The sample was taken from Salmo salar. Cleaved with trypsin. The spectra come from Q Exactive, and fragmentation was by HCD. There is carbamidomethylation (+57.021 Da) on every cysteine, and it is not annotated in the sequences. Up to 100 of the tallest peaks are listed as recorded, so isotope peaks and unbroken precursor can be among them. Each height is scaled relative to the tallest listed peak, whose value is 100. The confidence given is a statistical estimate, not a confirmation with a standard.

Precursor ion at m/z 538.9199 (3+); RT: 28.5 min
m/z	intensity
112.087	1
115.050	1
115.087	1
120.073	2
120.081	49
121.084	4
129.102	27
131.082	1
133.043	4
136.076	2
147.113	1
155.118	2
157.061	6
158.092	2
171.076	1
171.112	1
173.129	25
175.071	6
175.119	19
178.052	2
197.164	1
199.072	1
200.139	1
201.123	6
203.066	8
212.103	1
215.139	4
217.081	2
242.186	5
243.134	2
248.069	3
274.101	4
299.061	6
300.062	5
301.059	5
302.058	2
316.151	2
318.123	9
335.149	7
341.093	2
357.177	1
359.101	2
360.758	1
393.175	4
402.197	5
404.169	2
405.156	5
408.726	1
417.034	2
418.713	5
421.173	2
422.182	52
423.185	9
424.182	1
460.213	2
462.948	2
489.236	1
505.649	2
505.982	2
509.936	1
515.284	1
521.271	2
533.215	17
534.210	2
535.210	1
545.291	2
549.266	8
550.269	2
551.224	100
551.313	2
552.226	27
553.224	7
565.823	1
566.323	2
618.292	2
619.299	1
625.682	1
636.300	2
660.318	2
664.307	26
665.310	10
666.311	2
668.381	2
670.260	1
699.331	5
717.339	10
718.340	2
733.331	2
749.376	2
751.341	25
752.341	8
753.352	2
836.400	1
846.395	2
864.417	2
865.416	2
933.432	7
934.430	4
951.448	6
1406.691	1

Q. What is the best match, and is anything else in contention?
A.
#1 SDLKTDGFSIESCR [99%]

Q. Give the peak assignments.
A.
ion	m/z
y4	551.22
y3	422.18
F immonium	120.08
y4 M+1	552.23
y5	664.31
y6	751.34
internal SI-CO	173.13
y1	175.12
y4-H2O	533.22
b7	717.34
y5 M+1	665.31
y2-NH3	318.12
y3 M+1	423.19
y6 M+1	752.34
b2	203.07
b9-H2O	933.43
y2	335.15
a2	175.07
b9	951.45
internal SI	201.12
internal LK	242.19
b7-H2O	699.33
y3-NH3	405.16
internal KTDG	402.20
C(cam) immonium	133.04
internal IE-CO	215.14
F immonium M+1	121.08
internal TDG	274.10
b9-H2O M+1	934.43
internal SC	248.07
internal IE	243.13
y1-NH3	158.09
b6	660.32
y5 M+2	666.31
b7 M+1	718.34
b8-H2O	846.40
internal TDGF	421.17
internal TD	217.08
b5	545.29
b3	316.15
b8	864.42
b8 M+1	865.42
y6-H2O	733.33
y3-H2O	404.17
internal TD-H2O	199.07
R-NH3 immonium	112.09

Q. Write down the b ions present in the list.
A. b2, b3, b5, b6, b7, b8 and b9.

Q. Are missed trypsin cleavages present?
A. 1, located after K4.

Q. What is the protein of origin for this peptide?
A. Calpain small subunit 1 (LOC106612687, A0A1S3SZ07), residues 80 to 93; the same sequence is also encoded elsewhere (other genes: 1).

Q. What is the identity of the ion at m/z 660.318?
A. The peak at m/z 660.318 is b6: the first 6 residues (SDLKTD), charge 1+.